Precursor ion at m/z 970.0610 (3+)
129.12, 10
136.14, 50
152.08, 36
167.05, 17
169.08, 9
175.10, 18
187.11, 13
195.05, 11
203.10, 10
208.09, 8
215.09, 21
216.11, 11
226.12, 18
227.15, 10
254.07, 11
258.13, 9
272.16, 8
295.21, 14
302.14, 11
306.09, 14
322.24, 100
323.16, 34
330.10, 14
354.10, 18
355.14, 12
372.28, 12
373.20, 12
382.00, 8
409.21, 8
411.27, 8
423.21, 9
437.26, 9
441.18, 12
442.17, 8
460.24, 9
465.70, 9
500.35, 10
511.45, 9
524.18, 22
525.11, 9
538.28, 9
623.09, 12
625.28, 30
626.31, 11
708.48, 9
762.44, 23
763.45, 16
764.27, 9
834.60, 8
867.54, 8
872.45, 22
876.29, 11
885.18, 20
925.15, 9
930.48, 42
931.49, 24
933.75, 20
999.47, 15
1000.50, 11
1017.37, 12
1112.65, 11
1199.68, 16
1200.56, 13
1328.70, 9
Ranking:
#1 VDSSTNSSPS[Phospho]PQQSESLS[Phospho]PAHTSDFR (60%)
#2 VDSSTNSS[Phospho]PSPQQSESLS[Phospho]PAHTSDFR (20%)
#3 VDSSTNS[Phospho]SPSPQQSESLS[Phospho]PAHTSDFR (5%)
Protein match: B-cell CLL/lymphoma 7 protein family member B (Bcl7b, Q921K9); Taxon: Mus musculus
Ion assignments for the first candidate:
* 175.10 = y1+
* 187.11 = a2+
* 215.09 = b2+
* 302.14 = b3+
* 322.24 = y2+
* 437.26 = y3+
* 465.70 = y8++
* 500.35 = y9-H3PO4++
* 524.18 = y4+
* 525.11 = y4+ isotope
* 623.09 = y16+++
* 625.28 = y5+
* 626.31 = y5+ isotope
* 708.48 = y13-H3PO4++
* 762.44 = y6+
* 885.18 = y16-H3PO4++ or y15++
* 930.48 = y8+
* 931.49 = y8+ isotope
* 933.75 = y16++
* 999.47 = y9-H3PO4+
* 1000.50 = y9-H3PO4+ isotope
* 1017.37 = y17++
* 1328.70 = y12-H3PO4+

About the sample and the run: The biological material was derived from Mus musculus. The spectra were recorded on Orbitrap Fusion Lumos. The fragment scans are low resolution (about ±0.5 m/z).